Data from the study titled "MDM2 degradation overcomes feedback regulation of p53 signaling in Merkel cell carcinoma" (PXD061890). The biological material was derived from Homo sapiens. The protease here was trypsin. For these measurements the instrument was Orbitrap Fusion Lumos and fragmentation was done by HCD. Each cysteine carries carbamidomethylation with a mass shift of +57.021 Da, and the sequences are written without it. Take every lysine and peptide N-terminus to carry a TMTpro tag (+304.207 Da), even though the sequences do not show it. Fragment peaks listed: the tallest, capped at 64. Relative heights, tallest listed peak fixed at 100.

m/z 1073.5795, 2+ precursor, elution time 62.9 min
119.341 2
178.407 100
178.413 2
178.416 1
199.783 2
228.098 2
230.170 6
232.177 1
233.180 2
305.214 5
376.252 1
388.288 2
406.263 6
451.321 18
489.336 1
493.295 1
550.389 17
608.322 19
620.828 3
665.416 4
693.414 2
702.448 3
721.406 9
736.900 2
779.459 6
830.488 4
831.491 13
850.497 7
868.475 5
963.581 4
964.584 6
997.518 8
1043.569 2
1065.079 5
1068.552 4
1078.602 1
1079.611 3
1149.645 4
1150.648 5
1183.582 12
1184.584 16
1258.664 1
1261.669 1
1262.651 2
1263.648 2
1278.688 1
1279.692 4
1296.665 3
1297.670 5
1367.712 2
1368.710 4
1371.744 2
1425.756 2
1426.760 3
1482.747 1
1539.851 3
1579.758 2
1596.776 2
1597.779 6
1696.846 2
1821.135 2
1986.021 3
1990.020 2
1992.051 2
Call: TSDIFEADIANDVK
ID confidence: firm
Mods: only the fixed ones
Elemental formula: C82[13C]14H154N18[15N]4O32
Precursor mass error: -0.3 ppm
Bond coverage: 13 of 13
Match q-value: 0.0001
From protein: Unconventional prefoldin RPB5 interactor 1 (URI1, O94763)
Protein's organism: Homo sapiens
Peaks accounted for:
119.341 2 n/a
178.407 100 n/a
178.413 2 n/a
178.416 1 n/a
199.783 2 n/a
228.098 2 n/a
230.170 6 n/a
232.177 1 n/a
233.180 2 n/a
305.214 5 intact tag
376.252 1 n/a
388.288 2 n/a
406.263 6 b1
451.321 18 y1
489.336 1 n/a
493.295 1 b2
550.389 17 y2
608.322 19 b3
620.828 3 n/a
665.416 4 y3
693.414 2 a4
702.448 3 n/a
721.406 9 b4
736.900 2 n/a
779.459 6 y4
830.488 4 n/a
831.491 13 n/a
850.497 7 y5
868.475 5 b5
963.581 4 y6
964.584 6 n/a
997.518 8 b6
1043.569 2 n/a
1065.079 5 n/a
1068.552 4 b7
1078.602 1 y7
1079.611 3 n/a
1149.645 4 y8
1150.648 5 y8 13C
1183.582 12 b8
1184.584 16 b8 13C
1258.664 1 n/a
1261.669 1 y9-17
1262.651 2 n/a
1263.648 2 n/a
1278.688 1 y9
1279.692 4 n/a
1296.665 3 b9
1297.670 5 b9 13C
1367.712 2 b10
1368.710 4 b10 13C
1371.744 2 n/a
1425.756 2 y10
1426.760 3 n/a
1482.747 1 n/a
1539.851 3 n/a
1579.758 2 b12-17
1596.776 2 b12
1597.779 6 n/a
1696.846 2 n/a
1821.135 2 n/a
1986.021 3 n/a
1990.020 2 n/a
1992.051 2 n/a